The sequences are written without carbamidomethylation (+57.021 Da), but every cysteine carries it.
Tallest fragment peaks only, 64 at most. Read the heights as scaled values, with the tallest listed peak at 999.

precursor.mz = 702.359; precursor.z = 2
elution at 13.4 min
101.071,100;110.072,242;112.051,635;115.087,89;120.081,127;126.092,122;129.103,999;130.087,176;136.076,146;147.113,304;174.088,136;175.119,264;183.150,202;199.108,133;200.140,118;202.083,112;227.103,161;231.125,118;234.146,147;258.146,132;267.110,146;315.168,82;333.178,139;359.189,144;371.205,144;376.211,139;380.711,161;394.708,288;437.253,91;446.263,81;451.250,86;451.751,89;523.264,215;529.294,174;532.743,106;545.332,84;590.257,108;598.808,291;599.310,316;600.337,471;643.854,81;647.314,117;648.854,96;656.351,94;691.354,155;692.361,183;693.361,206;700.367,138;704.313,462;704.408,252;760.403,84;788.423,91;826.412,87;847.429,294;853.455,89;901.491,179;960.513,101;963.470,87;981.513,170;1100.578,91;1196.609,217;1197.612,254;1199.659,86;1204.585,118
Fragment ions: 101.071 = imm Q, 175.119 = y1, 200.140 = b2, 315.168 = b3, 647.314 = y5, 693.361 = precursor-H2O^2, 760.403 = y6, 847.429 = y7, 960.513 = y8, 1204.585 = y10
Interpretation: KADELSLSQQER, fairly confident
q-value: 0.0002
Neutral mass: 1402.703 Da
Probably mixed in: NSPSDNKIVLGEK [z=2] - 147.113 = y1, 202.083 = b2, 333.178 = y3, 446.263 = y4, 545.332 = y5, 1199.659 = y11

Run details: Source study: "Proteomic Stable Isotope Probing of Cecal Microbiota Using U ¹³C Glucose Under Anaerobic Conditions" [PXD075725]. The sample: organism: mouse cecal microbiota; treatment: 100% U-13C glucose labelling; medium: deoxygenated M9 medium with 0.3 g/L sodium thioglycolate; setting: anaerobic incubation. Proteins were subjected to digestion with trypsin. Instrument: Orbitrap Fusion Lumos, HCD.